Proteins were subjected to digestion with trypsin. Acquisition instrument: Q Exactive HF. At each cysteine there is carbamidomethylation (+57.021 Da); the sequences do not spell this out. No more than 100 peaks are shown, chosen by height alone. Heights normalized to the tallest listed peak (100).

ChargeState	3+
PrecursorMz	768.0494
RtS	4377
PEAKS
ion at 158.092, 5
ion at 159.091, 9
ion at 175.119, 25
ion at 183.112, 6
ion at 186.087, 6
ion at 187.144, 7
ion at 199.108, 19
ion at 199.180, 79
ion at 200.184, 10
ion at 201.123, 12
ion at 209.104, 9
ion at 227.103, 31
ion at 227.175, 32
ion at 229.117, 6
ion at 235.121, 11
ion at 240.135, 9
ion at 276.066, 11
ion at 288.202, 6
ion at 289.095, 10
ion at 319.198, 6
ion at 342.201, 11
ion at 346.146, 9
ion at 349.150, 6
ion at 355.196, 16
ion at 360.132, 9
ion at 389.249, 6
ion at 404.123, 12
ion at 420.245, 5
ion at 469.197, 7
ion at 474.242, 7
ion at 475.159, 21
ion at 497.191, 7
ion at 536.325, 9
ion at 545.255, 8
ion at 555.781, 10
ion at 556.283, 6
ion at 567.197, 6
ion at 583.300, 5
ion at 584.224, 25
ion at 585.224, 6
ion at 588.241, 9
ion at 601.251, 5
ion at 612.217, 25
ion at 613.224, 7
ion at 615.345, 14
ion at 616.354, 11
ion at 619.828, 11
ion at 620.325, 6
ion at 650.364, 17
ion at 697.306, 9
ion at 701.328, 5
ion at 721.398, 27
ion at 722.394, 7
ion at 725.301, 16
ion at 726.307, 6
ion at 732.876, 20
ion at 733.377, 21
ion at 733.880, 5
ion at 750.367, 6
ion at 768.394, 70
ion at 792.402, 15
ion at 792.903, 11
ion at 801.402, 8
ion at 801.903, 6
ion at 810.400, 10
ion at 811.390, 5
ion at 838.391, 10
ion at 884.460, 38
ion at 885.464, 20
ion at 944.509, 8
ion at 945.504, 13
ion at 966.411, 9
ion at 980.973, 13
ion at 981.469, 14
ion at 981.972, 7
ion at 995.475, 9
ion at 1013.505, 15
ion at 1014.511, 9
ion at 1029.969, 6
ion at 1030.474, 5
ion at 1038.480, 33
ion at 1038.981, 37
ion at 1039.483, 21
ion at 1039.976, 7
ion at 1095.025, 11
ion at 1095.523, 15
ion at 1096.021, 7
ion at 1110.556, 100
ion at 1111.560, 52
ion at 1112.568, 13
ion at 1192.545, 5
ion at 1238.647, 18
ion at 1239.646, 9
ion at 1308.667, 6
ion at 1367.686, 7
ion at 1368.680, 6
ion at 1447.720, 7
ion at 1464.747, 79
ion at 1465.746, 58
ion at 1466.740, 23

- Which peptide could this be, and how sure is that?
  LLDCQAHPEKPEYANFTIR
Estimated probability: 0.99

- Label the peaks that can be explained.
  y1-NH3 158.092
y1 175.119
internal-AN 186.087
internal-PE-CO 199.108
a2 199.180
a2+i 200.184
internal-LD-CO 201.123
internal-AH 209.104
internal-PE 227.103
b2 227.175
internal-LD 229.117
internal-HP 235.121
internal-DC 276.066
y2 288.202
internal-CQ 289.095
b3 342.201
internal-YAN 349.150
internal-PEK 355.196
internal-CQA 360.132
y3 389.249
internal-DCQ 404.123
internal-DCQA 475.159
internal-CQAH 497.191
y9(2+) 555.781
y9(2+)+i 556.283
y10(2+) 619.828
y10(2+)+i 620.325
y5 650.364
b6 701.328
y6 721.398
y6+i 722.394
y12(2+) 732.876
y12(2+)+i 733.377
y12(2+)+2i 733.880
y13-H2O(2+) 792.402
y13-H2O(2+)+i 792.903
y13(2+) 801.402
y13(2+)+i 801.903
b7 838.391
y7 884.460
y7+i 885.464
y16(2+) 980.973
y16(2+)+i 981.469
y16(2+)+2i 981.972
y8 1013.505
y8+i 1014.511
y17-NH3(2+) 1029.969
y17-NH3(2+)+i 1030.474
y17(2+) 1038.480
y17(2+)+i 1038.981
y17(2+)+2i 1039.483
y17(2+)+3i 1039.976
y18(2+) 1095.025
y18(2+)+i 1095.523
y18(2+)+2i 1096.021
y9 1110.556
y9+i 1111.560
y9+2i 1112.568
y10 1238.647
y10+i 1239.646
y11 1367.686
y11+i 1368.680
y12-NH3 1447.720
y12 1464.747
y12+i 1465.746
y12+2i 1466.740

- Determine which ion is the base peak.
  The ion observed at m/z 1110.556 is y9. It represents the last 9 residues (PEYANFTIR), charge 1+.

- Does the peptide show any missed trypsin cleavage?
  No missed sites.

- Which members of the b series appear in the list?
  b2, b3, b6 and b7.